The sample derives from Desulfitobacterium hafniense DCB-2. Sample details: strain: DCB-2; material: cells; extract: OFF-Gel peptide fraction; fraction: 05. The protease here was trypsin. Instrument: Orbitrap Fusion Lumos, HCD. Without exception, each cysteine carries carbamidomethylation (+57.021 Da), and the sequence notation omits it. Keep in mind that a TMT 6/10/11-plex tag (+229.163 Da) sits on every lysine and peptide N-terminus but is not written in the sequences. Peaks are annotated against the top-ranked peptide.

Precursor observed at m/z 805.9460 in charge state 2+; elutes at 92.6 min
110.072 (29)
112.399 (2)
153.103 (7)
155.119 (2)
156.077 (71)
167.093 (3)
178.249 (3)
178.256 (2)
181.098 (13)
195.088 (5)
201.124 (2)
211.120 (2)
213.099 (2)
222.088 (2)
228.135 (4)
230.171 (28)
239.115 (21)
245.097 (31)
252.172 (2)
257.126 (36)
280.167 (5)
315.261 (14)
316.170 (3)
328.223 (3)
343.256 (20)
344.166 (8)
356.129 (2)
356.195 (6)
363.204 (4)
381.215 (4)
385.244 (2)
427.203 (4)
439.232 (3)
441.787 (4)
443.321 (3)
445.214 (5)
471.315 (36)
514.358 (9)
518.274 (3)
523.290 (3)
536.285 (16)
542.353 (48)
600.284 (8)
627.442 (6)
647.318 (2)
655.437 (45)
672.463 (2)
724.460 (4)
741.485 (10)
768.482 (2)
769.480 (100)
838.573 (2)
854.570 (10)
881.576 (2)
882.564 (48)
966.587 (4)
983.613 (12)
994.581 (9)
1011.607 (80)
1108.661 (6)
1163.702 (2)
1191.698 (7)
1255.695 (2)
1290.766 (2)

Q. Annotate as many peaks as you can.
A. b5 (769.480); b7 (1011.607); y1 (156.077); b3 (542.353); b6 (882.564); b4 (655.437); b2 (471.315); y2 (257.126); internal PM[+15.9949] (245.097); immonium H (110.072); cleaved tag (230.171); y2-H2O (239.115); b1 (343.256); y5-CH4SO (536.285); a1 (315.261); a7 (983.613); a6 (854.570); a5 (741.485); b7-NH3 (994.581); a3 (514.358); internal PM[+15.9949]V (344.166); y5 (600.284); b9-CH4SO (1191.698); a4 (627.442); y3 (356.195); b8 (1108.661); internal PM[+15.9949]VT (445.214); internal LN (228.135); a2 (443.321); y4-CH4SO (439.232); b9 (1255.695); b10-CH4SO (1290.766); internal VT (201.124)

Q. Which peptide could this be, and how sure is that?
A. IQALNLEPM[+15.9949]VTH, confident, 98%

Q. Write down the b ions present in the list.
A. b1, b2, b3, b4, b5, b6, b7, b8 and b9.